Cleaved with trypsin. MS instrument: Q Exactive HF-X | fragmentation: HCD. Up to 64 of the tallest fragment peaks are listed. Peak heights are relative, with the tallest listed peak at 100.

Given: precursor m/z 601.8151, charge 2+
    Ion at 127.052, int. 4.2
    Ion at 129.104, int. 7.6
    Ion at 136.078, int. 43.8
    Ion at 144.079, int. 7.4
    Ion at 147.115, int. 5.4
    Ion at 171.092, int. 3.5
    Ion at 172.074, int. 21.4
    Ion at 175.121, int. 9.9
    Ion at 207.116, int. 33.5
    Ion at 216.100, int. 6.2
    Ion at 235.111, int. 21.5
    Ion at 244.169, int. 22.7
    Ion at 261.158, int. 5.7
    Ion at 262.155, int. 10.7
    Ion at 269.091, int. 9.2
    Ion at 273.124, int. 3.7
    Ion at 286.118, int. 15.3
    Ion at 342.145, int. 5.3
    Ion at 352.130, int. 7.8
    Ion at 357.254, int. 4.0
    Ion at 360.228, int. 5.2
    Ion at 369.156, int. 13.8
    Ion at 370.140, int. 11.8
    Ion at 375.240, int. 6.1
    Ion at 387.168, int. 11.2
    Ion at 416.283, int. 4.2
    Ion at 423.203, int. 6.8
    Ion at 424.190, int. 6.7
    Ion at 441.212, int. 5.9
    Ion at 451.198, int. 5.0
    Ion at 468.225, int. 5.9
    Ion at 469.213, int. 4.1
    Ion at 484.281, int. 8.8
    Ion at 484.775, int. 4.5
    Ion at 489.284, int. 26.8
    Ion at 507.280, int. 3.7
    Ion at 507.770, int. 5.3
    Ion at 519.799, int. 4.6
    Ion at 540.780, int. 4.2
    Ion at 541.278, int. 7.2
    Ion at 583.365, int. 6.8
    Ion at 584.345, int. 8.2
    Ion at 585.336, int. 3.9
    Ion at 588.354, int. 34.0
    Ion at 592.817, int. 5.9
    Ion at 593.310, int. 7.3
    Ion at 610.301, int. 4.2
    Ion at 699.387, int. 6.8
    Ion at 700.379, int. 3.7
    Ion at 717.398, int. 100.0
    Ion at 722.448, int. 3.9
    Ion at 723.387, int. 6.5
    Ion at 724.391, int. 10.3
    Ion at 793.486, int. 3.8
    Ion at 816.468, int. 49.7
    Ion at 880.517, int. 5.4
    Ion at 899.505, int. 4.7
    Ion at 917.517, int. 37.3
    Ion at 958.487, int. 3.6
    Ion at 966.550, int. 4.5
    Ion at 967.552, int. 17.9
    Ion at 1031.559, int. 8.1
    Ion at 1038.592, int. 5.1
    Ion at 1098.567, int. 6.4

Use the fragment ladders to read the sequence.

Precursor at m/z 601.8151 and 2+, hence neutral mass 1201.616 Da.

The y-ion series, read from the C-terminus, with a start of 19.018 (water plus a proton):
y1 175.121: +156.103 = R
y2 262.155: +87.034 = S
y3 375.240: +113.085 = L/I
y4 489.284: +114.044 = N
y5 588.354: +99.070 = V
y6 717.398: +129.044 = E
y7 816.468: +99.070 = V
y8 917.517: +101.049 = T
y9 1031.559: +114.042 = N
Last y ion to whole peptide (MH+): 171.06 = a gap that fits G + N (order open)

Beginning at a proton (1.007), read the b ions from the N-terminus:
b2 172.074: +171.067 = a gap that fits G + N (order open)
b3 286.118: +114.044 = N
b4 387.168: +101.050 = T

These singly charged ions give only part of the sequence: {171.067}NTVEVNLSR. Leu and Ile weigh the same, so both are written L.

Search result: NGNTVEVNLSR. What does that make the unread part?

NG accounts for the 171.067 gap (calc. 171.064).
Whole peptide: calculated 1201.605 Da, measured 1201.616.

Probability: 0.99
Annotated peaks: 144.079 -> a2; 172.074 -> b2; 175.121 -> y1; 216.100 -> internal-NT; 262.155 -> y2; 269.091 -> b3-NH3; 273.124 -> internal-GNT; 286.118 -> b3; 369.156 -> b4-H2O; 370.140 -> b4-NH3; 375.240 -> y3; 387.168 -> b4; 468.225 -> b5-H2O; 469.213 -> b5-NH3; 489.284 -> y4; 507.280 -> y9-H2O 2+; 507.770 -> y9-NH3 2+; 588.354 -> y5; 592.817 -> parent-H2O 2+; 593.310 -> parent-NH3 2+; 699.387 -> y6-H2O; 717.398 -> y6; 816.468 -> y7; 899.505 -> y8-H2O; 917.517 -> y8; 1031.559 -> y9